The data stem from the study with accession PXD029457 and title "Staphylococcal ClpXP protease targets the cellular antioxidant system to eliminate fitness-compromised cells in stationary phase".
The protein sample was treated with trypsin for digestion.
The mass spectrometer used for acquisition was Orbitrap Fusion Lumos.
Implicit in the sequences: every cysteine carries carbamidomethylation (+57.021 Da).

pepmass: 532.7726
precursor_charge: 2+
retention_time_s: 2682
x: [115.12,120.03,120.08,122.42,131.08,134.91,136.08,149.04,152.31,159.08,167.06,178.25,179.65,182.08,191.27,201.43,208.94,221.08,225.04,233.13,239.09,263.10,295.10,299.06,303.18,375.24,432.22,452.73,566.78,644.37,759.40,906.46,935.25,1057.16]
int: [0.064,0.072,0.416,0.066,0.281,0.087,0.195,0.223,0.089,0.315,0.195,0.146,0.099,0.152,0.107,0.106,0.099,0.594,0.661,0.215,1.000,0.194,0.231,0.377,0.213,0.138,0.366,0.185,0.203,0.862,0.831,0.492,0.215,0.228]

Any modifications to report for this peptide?
No.

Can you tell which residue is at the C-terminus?
It is arginine (R).

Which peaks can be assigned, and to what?
imm F 120.08
a(2) 131.08
b(2) 159.08
y(2) 303.18
y(3) 432.22
y(5) 644.37
y(6) 759.40
y(7) 906.46

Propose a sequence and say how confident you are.
SAFDLVEQR
Posterior probability: 99%

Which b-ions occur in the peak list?
b2.

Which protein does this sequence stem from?
Small ribosomal subunit protein uS7 (rpsG, P66615), residues 45 to 53.

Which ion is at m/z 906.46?
That peak, m/z 906.46, is y(7): the last 7 residues (FDLVEQR), charge 1+.

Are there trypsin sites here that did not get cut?
Missed sites: 0.